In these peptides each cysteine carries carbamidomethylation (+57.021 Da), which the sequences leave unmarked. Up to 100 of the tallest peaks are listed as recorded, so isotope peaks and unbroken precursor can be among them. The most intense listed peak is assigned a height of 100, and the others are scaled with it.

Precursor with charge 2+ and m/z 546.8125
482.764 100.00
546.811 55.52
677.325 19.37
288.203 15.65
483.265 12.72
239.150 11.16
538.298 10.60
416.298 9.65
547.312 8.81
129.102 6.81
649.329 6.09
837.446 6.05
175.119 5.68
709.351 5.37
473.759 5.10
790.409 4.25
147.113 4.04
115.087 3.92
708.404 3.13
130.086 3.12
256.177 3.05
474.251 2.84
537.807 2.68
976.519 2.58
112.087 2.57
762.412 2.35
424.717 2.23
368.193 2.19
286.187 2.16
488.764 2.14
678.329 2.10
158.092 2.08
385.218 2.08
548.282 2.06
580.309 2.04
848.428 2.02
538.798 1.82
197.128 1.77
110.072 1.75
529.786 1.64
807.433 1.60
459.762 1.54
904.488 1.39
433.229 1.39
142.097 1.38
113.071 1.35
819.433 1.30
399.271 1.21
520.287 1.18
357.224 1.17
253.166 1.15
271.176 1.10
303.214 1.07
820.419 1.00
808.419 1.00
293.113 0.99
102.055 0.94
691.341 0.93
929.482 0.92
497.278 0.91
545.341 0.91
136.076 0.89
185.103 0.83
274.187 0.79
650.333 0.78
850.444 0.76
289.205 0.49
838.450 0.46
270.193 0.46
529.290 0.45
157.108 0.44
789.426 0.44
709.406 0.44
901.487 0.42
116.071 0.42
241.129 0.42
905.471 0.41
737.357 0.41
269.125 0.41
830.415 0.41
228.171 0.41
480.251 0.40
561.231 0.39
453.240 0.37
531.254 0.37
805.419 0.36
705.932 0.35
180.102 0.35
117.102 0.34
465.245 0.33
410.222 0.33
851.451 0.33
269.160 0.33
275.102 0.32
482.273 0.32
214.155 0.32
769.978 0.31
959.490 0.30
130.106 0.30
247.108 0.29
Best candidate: VREYELRK, 0.99
Molecular formula: C48H81N15O14
Matched intensity: 50%
Bond coverage: 6 of 7
Protein match: Large ribosomal subunit protein uL5 (Rpl11, Q9CXW4)
Order not shown by the fragments: Y4-E5
Annotated peaks:
  102.06 E immonium
  112.09 R-NH3 immonium
  129.10 y1-H2O
  130.09 y1-NH3
  130.11 y1-H2O isotope
  136.08 Y immonium
  147.11 y1
  239.15 b2-NH3
  256.18 b2
  286.19 y2-NH3
  303.21 y2
  357.22 a3
  368.19 b3-NH3
  385.22 b3
  399.27 y3-NH3
  410.22 y6-H2O++
  416.30 y3
  465.25 b7-NH3++
  473.76 b7++
  488.76 y7-NH3++
  497.28 y7++
  531.25 b4-NH3
  537.81 parent-H2O++
  538.30 parent-NH3++
  538.80 parent-NH3++ isotope
  546.81 parent++
  547.31 parent++ isotope
  649.33 a5
  650.33 a5 isotope
  677.33 b5
  678.33 b5 isotope
  708.40 y5
  709.41 y5 isotope
  762.41 a6
  790.41 b6
  819.43 y6-H2O
  820.42 y6-NH3
  837.45 y6
  838.45 y6 isotope
  929.48 b7-NH3
  976.52 y7-NH3

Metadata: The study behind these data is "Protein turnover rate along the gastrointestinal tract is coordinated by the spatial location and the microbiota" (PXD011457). The sample was obtained from Mus musculus. The study measures protein turnover and expression of intestinal epithelial cell proteins in mice by in vivo stable isotope labelling over time. Five intestinal segments are compared, and germ-free mice are compared with conventionally raised mice. The sample was digested using trypsin. Fragmentation | HCD.